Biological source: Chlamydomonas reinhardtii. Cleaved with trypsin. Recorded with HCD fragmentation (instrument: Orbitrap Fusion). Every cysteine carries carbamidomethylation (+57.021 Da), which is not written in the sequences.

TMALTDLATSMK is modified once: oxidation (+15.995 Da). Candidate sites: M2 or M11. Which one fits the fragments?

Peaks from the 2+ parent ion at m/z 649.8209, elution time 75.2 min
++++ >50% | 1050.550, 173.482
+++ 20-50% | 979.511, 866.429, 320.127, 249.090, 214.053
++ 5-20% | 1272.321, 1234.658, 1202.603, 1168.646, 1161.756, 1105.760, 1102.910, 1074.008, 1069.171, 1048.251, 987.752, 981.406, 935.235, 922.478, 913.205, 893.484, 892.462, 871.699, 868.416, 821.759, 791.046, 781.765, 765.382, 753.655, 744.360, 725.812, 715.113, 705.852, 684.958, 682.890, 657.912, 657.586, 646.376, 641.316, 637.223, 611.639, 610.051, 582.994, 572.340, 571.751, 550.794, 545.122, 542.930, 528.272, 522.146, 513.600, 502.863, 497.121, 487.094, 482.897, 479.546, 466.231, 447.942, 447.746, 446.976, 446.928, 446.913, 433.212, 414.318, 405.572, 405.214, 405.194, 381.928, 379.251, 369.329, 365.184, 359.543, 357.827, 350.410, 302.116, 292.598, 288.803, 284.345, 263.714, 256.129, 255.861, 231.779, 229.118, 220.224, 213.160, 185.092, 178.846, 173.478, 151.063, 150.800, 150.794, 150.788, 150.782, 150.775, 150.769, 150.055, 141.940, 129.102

Answer: M2 (TM(+15.99)ALTDLATSMK). The assignment to M2 agrees with b2 at 249.090, y8 at 866.429 and y10 at 1050.550, while the assignment to M11 does not.

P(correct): 99%
Ions assigned: 129.102 (y1-18); 185.092 (b2-64); 249.090 (b2); 256.129 (b3-64); 302.116 (b3-18); 320.127 (b3); 365.184 (y3); 405.214 (a4); 433.212 (b4); 466.231 (y4); 744.360 (b7-18); 765.382 (y7); 866.429 (y8); 979.511 (y9); 1050.550 (y10)